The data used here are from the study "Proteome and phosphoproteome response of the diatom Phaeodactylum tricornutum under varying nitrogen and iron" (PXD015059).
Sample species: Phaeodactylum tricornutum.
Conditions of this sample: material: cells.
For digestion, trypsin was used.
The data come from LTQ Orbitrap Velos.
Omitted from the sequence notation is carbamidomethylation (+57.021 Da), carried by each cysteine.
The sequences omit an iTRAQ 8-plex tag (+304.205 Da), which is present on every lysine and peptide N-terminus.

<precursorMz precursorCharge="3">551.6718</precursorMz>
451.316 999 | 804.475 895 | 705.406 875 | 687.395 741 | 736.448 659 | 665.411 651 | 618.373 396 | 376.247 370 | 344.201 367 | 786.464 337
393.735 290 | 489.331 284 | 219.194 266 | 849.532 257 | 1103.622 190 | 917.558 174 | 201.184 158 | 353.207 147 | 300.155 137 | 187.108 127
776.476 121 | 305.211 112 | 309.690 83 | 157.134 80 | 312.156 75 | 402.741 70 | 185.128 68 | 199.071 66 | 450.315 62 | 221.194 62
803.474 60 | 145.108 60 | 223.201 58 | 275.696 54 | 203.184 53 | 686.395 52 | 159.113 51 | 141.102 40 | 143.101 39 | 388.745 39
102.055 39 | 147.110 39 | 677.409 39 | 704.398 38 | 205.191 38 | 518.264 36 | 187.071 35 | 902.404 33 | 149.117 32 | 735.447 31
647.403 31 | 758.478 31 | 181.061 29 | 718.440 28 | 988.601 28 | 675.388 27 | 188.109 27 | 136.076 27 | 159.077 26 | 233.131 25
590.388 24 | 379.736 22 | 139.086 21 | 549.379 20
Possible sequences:
1. ALESVLADVK (high)
Calculated monoisotopic mass: 1651.9970 Da | Source protein: Uncharacterized protein (PHATRDRAFT_44724, B7FVE9) | Residues: 65-74 | Species: Phaeodactylum tricornutum | Order taken from the database: none
Fragment annotation:
451.316 999 "y_1" | 804.475 895 "b_5" | 705.406 875 "b_4" | 687.395 741 "b_4-18" | 736.448 659 "y_4" | 665.411 651 "y_3" | 618.373 396 "b_3" | 376.247 370 "b_1" | 344.201 367 "n/a" | 786.464 337 "b_5-18"
393.735 290 "n/a" | 489.331 284 "b_2" | 219.194 266 "n/a" | 849.532 257 "y_5" | 1103.622 190 "b_8" | 917.558 174 "b_6" | 201.184 158 "n/a" | 353.207 147 "n/a" | 300.155 137 "LAD internal" | 187.108 127 "SV internal"
776.476 121 "a_5" | 305.211 112 "intact tag" | 309.690 83 "n/a" | 157.134 80 "LA-28 internal" | 312.156 75 "n/a" | 402.741 70 "n/a" | 185.128 68 "LA internal" | 199.071 66 "n/a" | 450.315 62 "n/a" | 221.194 62 "n/a"
803.474 60 "n/a" | 145.108 60 "n/a" | 223.201 58 "n/a" | 275.696 54 "y_2^2" | 203.184 53 "n/a" | 686.395 52 "n/a" | 159.113 51 "SV-28 internal" | 141.102 40 "n/a" | 143.101 39 "n/a" | 388.745 39 "n/a"
102.055 39 "imm(E)" | 147.110 39 "n/a" | 677.409 39 "a_4" | 704.398 38 "n/a" | 205.191 38 "n/a" | 518.264 36 "n/a" | 187.071 35 "AD internal" | 902.404 33 "n/a" | 149.117 32 "n/a" | 735.447 31 "n/a"
647.403 31 "y_3-18" | 758.478 31 "n/a" | 181.061 29 "n/a" | 718.440 28 "y_4-18" | 988.601 28 "b_7" | 675.388 27 "n/a" | 188.109 27 "SV internal M+1" | 136.076 27 "n/a" | 159.077 26 "AD-28 internal" | 233.131 25 "n/a"
590.388 24 "n/a" | 379.736 22 "n/a" | 139.086 21 "n/a" | 549.379 20 "n/a"